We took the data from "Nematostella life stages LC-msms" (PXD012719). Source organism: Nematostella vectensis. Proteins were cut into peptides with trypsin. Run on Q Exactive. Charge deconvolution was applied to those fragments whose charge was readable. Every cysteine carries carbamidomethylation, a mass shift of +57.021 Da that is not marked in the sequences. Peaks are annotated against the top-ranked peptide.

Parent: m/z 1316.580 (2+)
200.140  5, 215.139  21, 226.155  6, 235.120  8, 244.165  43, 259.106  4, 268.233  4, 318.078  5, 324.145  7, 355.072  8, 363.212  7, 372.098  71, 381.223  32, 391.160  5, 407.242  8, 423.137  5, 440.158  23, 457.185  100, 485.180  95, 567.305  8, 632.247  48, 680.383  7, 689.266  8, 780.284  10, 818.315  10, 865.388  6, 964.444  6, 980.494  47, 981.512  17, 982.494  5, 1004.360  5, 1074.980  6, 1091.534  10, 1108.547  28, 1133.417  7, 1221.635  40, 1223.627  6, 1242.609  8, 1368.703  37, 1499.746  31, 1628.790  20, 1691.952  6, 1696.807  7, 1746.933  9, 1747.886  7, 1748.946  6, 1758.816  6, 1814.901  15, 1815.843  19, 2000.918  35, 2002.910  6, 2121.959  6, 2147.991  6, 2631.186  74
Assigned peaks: 244.17 = y2 | 381.22 = y3 | 567.31 = y4 | 680.38 = y5 | 980.49 = y8 | 1108.55 = y9 | 1221.64 = y10 | 1368.70 = y11 | 1499.75 = y12 | 1628.79 = y13 | 2000.92 = y17 | 2147.99 = y18 | 372.10 = b3 | 485.18 = b4 | 632.25 = b5 | 689.27 = b6 | 818.32 = b7 | 1004.36 = b9 | 1133.42 = b10 | 226.16 = y2-18 | 363.21 = y3-18 | 1091.53 = y9-17 | 355.07 = b3-17 | 457.19 = a4 | 235.12 = int. HP | 324.15 = int. WH | 391.16 = int. FGEG
Suggested sequence: CN[-17.0265]NIFGEGEEMFLQGNEIWHPK
Probability: 35%
Close rivals: CNN[-17.0265]IFGEGEEMFLQGNEIWHPK, probability 35%